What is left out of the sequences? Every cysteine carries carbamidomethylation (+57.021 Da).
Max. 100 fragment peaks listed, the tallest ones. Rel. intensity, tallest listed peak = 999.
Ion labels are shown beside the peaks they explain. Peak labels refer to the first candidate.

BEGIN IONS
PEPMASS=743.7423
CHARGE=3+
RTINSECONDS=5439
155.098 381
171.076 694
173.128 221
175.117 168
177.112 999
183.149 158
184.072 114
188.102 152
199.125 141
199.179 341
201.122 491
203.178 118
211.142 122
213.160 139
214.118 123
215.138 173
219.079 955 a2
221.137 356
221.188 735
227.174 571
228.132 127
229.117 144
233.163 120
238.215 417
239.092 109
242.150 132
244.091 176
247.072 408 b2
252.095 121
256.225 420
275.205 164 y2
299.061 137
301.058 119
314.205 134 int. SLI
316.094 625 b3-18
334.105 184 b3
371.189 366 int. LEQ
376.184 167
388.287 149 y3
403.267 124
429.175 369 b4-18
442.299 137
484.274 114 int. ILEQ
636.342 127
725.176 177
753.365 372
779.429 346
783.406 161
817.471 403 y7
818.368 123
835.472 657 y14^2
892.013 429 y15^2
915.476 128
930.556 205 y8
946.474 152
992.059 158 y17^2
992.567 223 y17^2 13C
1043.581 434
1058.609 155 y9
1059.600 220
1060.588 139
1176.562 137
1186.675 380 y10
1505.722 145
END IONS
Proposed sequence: DMSLILEQIQQISDQVLKK, confident, 99%
Calculated mass: 2228.2086 Da; Explained intensity: 35%; Bonds covered: 10 of 18; Protein: Presequence protease, mitochondrial (A0A7M7PZH9); Location: 767-785; Protein's organism: Nasonia vitripennis; Residues the ladder does not order: D1-M2, L6-I9, S13-V16

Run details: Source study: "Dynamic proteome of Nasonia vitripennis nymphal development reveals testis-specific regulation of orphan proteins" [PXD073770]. The biological source of the sample is Nasonia vitripennis. The peptides come from proteins digested with trypsin. The peptides were measured on Q Exactive HF.